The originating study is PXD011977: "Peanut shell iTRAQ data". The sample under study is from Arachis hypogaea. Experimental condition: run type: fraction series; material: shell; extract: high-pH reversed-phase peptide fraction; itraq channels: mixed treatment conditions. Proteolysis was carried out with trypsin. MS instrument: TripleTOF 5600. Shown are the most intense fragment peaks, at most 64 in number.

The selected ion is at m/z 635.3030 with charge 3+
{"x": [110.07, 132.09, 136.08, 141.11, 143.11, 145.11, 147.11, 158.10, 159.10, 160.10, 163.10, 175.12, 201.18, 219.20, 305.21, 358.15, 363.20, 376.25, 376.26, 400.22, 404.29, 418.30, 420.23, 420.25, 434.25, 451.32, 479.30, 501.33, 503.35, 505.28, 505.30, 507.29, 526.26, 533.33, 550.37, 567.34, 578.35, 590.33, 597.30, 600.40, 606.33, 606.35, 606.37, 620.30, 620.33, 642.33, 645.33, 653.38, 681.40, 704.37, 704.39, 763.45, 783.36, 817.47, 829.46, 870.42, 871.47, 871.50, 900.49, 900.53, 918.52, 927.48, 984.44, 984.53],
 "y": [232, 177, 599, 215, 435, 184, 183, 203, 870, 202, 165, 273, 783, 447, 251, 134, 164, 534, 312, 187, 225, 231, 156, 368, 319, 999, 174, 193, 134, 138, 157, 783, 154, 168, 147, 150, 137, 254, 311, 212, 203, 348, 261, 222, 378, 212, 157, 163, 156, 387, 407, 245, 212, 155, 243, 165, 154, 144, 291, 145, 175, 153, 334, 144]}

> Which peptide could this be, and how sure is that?
1. [iTRAQ8plex]-AMVWQNSWAYSTR, 99%

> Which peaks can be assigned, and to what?
507.29 b2, 376.25 b1, 606.35 b3, 984.44 y8, 597.30 y5, 175.12 y1, 305.21 whole tag, 479.30 a2, 870.42 y7, 363.20 y3, 526.26 y4, 578.35 a3

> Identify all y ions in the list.
y1, y3, y4, y5, y7 and y8.